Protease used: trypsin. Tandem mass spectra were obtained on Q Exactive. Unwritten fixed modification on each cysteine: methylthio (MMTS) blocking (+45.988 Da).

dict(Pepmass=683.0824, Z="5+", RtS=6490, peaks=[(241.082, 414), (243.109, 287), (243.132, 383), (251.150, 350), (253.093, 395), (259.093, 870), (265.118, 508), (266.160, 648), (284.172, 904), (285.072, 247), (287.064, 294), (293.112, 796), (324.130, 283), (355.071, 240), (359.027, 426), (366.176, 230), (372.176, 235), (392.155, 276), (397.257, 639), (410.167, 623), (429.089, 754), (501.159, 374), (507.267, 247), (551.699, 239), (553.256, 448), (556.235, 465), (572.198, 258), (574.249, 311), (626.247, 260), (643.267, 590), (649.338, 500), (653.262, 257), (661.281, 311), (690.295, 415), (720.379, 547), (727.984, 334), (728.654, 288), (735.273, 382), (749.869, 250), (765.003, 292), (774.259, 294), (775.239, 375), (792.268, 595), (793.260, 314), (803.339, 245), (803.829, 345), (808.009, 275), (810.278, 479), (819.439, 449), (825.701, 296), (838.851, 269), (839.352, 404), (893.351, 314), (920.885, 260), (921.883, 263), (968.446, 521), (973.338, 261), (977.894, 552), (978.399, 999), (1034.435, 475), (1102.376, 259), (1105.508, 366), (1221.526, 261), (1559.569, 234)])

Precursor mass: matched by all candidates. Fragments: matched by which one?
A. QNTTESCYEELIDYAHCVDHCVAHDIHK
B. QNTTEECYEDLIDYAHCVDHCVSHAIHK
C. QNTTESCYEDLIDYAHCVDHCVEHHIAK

Option: A; peptide: QNTTESCYEELIDYAHCVDHCVAHDIHK. The counts of b and y ions that match are 18 for A, 4 for B and 6 for C.

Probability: 99%
Peak identities:
- b2, 243.109
- y2-H2O, 266.160
- y2, 284.172
- int(AHD), 324.130
- int(HDI), 366.176
- int(EEL), 372.176
- y3, 397.257
- int(HCVD), 501.159
- y9++, 553.256
- b5-H2O, 556.235
- b5, 574.249
- b6-H2O, 643.267
- y5, 649.338
- b6, 661.281
- y6, 720.379
- b7-H2O, 792.268
- b7-NH3, 793.260
- y13++, 803.339
- b7, 810.278
- y7, 819.439
- y14++, 838.851
- y14++ isotope, 839.352
- y8, 968.446
- b8, 973.338
- y16++, 977.894
- y16++ isotope, 978.399
- y17++, 1034.435
- b9, 1102.376
- y9, 1105.508